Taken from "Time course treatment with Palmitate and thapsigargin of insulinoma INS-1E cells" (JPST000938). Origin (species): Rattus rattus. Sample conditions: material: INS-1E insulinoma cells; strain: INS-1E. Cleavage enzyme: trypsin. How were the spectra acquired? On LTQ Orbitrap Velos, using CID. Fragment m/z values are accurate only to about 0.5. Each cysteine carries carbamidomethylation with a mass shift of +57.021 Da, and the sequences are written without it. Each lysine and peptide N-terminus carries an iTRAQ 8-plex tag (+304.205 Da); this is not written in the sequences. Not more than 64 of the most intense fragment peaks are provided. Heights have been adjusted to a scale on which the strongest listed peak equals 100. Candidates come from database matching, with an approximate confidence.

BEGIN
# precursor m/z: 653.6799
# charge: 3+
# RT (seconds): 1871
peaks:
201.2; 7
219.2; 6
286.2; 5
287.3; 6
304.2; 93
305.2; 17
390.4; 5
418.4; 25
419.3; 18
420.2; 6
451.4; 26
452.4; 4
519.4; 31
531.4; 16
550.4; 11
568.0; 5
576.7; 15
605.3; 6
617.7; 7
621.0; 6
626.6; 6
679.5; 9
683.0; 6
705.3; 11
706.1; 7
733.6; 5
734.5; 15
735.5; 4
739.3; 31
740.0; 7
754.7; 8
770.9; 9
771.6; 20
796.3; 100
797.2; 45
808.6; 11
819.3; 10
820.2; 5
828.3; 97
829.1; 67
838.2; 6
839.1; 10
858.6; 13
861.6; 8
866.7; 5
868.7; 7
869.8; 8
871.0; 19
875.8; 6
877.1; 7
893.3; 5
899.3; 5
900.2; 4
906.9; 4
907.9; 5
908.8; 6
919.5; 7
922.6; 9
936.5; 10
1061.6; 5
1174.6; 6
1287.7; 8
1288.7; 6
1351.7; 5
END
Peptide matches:
- LIM(+15.99)EDKADDER: 0.99
PTMs: oxidation on M3 | Formula: C68[13C]14H139N21[15N]2O29S | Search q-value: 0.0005 | Precursor neutral mass: 1958.018 Da | Residues the ladder does not order: M3-E4, A7-D8
Identified fragments:
m/z 286.2: y2-18
m/z 287.3: y2-17
m/z 304.2: y2
m/z 390.4: a1
m/z 418.4: b1
m/z 519.4: y6(2+)
m/z 531.4: b2
m/z 568.0: y7-18(2+)
m/z 576.7: y7(2+)
m/z 605.3: y5
m/z 770.9: b8(2+)
m/z 771.6: y10(2+)
m/z 828.3: b9(2+)
m/z 893.3: b10(2+)
m/z 922.6: b5